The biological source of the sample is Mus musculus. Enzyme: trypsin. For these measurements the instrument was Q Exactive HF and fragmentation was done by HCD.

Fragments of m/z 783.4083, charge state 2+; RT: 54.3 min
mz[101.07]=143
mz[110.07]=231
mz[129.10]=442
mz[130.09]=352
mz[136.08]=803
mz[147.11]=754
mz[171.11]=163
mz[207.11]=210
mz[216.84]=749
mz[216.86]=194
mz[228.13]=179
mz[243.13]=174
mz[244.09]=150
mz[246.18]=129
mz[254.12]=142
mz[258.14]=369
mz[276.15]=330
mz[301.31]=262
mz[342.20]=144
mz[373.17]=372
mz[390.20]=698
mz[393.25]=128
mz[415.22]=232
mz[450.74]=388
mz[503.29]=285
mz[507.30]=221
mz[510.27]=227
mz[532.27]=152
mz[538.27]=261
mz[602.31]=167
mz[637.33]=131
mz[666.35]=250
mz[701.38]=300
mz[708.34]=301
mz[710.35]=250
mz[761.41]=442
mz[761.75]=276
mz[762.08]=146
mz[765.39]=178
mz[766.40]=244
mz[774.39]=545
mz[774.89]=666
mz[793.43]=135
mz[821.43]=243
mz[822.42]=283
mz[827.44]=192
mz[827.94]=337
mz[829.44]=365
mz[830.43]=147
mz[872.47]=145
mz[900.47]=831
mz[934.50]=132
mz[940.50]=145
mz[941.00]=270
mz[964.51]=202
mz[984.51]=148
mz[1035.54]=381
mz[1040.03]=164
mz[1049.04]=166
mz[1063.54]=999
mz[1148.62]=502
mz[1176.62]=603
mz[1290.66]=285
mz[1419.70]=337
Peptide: NRMTVVQAYINEK (prob. 0.99)
PTMs: none
Calculated monoisotopic mass: 1564.8032 Da
Mass error: -0.7 ppm
Peptide ends: one end was not made by the enzyme
Residues whose order the peaks leave open: N1-V5
Fragment annotation: imm. Q at 101.07 | y1-H2O at 129.10 | y1-NH3 at 130.09 | imm. Y at 136.08 | y1 at 147.11 | int. VQ at 228.13 | int. NE at 244.09 | b2-NH3 at 254.12 | y2-H2O at 258.14 | y2 at 276.15 | y3-NH3 at 373.17 | y3 at 390.20 | b7++ at 415.22 | b8++ at 450.74 | y4 at 503.29 | b9++ at 532.27 | b5 at 602.31 | b11-NH3++ at 637.33 | y5 at 666.35 | b6 at 701.38 | b12++ at 710.35 | parent-H2O++ at 774.39 | parent-NH3++ at 774.89 | b7 at 829.44 | a8 at 872.47 | b8 at 900.47 | y8 at 964.51 | a9 at 1035.54 | b9 at 1063.54 | a10 at 1148.62 | b10 at 1176.62 | b11 at 1290.66 | b12 at 1419.70